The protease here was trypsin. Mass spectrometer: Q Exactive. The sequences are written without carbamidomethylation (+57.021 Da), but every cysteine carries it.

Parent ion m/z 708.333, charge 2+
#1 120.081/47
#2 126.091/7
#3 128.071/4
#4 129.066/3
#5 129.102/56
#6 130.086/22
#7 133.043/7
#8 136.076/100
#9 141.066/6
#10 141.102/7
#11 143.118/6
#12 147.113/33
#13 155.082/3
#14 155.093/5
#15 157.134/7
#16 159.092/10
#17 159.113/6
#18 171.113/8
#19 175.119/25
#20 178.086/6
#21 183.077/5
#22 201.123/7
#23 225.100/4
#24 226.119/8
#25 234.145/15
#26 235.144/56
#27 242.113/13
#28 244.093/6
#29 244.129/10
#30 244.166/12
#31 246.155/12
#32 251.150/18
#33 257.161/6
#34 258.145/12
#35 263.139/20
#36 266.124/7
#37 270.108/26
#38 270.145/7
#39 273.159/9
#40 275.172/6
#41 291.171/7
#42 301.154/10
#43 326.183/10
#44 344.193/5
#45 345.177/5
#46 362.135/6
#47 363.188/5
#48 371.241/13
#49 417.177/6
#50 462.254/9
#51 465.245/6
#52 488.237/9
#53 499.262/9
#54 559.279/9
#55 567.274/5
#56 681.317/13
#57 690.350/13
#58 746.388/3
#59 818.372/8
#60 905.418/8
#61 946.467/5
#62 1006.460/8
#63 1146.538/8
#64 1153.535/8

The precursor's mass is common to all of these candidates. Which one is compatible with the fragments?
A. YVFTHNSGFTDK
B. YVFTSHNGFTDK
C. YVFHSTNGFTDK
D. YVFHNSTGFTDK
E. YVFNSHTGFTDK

YVFTSHNGFTDK (B).

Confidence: very strong
Marked peaks: 136.076: Imm-Y; 235.144: a_2; 129.102: y_1-18; 120.081: Imm-F; 147.113: y_1; 130.086: y_1-17; 263.139: b_2; 681.317: y_6; 244.129: y_2-18; 1006.460: y_9; 818.372: y_7; 905.418: y_8; 1153.535: y_10; 567.274: y_5; 345.177: y_3-18; 363.188: y_3; 225.100: SH internal